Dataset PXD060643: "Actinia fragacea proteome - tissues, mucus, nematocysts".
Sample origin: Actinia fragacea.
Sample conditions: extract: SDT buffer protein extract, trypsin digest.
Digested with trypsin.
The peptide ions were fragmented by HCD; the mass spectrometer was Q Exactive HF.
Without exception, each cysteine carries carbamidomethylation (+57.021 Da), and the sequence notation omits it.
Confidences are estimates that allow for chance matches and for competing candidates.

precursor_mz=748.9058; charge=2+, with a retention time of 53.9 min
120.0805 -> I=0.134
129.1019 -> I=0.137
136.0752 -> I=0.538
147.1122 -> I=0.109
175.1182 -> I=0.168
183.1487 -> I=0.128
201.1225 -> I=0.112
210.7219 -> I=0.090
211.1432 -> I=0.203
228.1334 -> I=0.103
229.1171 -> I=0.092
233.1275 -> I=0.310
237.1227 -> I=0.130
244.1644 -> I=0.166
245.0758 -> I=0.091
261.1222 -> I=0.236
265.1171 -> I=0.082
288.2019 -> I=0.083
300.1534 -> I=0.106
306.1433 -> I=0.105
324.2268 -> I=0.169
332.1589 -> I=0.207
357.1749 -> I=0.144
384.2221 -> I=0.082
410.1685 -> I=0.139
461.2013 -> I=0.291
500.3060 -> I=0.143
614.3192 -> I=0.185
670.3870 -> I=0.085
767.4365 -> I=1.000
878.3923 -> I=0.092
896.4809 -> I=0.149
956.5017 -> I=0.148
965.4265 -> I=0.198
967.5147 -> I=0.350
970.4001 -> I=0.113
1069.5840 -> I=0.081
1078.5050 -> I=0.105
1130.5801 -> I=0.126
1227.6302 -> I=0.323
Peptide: VGIPYAEPPVGELR
Reliability: 0.99
Elemental formula: C69H109N17O20
Precursor mass error: -4.3 ppm
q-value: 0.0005
Precursor neutral mass: 1495.797 Da
Order not shown by the fragments: V1-I3, P9-E12
Fragment matches: {"y1": 175.1182, "y2": 288.2019, "y6": 670.3870, "y7": 767.4365, "y7 2+": 384.2221, "y8": 896.4809, "y9": 967.5147, "y10": 1130.5801, "y11": 1227.6302, "y11 2+": 614.3192, "a2": 129.1019, "internal IP-CO": 183.1487, "internal IP": 211.1432, "internal PY-CO": 233.1275, "internal PY": 261.1222, "internal GEL": 300.1534, "internal PYA": 332.1589, "internal PYAE": 461.2013, "immonium Y": 136.0752}